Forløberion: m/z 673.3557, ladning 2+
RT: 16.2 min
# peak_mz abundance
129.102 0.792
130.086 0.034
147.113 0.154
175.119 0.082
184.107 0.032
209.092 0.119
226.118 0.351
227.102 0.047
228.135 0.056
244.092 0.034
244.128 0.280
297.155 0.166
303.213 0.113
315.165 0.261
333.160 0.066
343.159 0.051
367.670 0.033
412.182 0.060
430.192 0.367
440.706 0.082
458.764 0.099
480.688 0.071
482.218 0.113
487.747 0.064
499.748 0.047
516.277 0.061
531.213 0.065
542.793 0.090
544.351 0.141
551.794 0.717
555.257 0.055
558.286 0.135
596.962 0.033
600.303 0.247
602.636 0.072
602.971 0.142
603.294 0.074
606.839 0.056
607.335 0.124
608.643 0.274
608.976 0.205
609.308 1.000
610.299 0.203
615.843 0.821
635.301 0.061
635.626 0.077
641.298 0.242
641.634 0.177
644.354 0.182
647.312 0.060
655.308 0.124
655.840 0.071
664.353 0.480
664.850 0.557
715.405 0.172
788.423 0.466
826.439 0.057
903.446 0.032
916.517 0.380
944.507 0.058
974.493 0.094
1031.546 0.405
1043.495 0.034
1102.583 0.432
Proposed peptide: DKADKDEQIRK (almost certain)
Formula: C55H96N18O21
Monoisotopic mass: 1344.6997 Da
Explained intensity: 64%
Bonds covered: 8 of 10
From protein: DNA repair protein RAD50 (RAD50, Q92878)
Neutral mass: 1344.697 Da
Peak annotations: 147.113 is y1 +K, 303.213 is y2 +R, 544.351 is y4 +QI, 788.423 is y6 +DE, 916.517 is y7 +K, 458.764 is y7 2+, 1031.546 is y8 +D, 516.277 is y8 2+, 1102.583 is y9 +A, 551.794 is y9 2+, 615.843 is y10 2+ +K, 244.128 is b2 +DK, 315.165 is b3 +A, 430.192 is b4 +D, 558.286 is b5 +K, 1043.495 is b9, 600.303 is b10 2+ +R, 129.102 is y1-H2O, 130.086 is y1-NH3, 542.793 is y9-H2O 2+, 606.839 is y10-H2O 2+, 226.118 is b2-H2O, 227.102 is b2-NH3, 297.155 is b3-H2O, 412.182 is b4-H2O, 655.308 is b6-H2O, 664.353 is p-H2O 2+, 664.850 is p-H2O 2+ isotope

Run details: The sample was sourced from Homo sapiens. Recorded for this sample: material: cell line; strain: TYKNUCP. Digestion of the proteins employed trypsin. The method of fragmentation was HCD.